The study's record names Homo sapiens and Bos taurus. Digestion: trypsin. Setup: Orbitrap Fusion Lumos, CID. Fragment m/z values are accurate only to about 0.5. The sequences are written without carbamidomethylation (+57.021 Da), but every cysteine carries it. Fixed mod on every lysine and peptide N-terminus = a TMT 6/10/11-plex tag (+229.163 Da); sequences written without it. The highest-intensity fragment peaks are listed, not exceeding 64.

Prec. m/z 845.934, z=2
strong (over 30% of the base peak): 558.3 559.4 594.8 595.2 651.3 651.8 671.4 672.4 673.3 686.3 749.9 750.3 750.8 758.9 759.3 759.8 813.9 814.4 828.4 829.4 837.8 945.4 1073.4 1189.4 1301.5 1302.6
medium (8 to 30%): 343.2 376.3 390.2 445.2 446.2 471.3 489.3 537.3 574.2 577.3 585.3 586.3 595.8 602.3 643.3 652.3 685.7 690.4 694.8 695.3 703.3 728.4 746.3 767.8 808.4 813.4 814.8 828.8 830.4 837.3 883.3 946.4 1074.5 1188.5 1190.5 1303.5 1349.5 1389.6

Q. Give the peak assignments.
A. [(343.2, "b1+"), (390.2, "y3+"), (537.3, "b8++"), (577.3, "b3+"), (594.8, "b9++"), (651.3, "b10++"), (694.8, "b11++"), (703.3, "b5-H2O+"), (728.4, "y6-H2O+"), (746.3, "y6+"), (758.9, "b12++"), (808.4, "b6+"), (883.3, "y7+"), (945.4, "b7+"), (1073.4, "b8+"), (1074.5, "b8+ isotope"), (1188.5, "b9+"), (1301.5, "b10+")]

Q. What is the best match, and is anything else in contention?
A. LFSGSSHQDLSQR
Assignment confidence: strong
Also possible: none found

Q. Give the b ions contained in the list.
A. b1, b3, b6, b7, b8, b9, b10, b11 and b12.

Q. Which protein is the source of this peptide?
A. Ribose-phosphate pyrophosphokinase 2 (PRPS2, P11908, Homo sapiens), residues 6 to 18; it is shared, with other genes numbering 2.

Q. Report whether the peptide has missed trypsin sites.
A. No, none.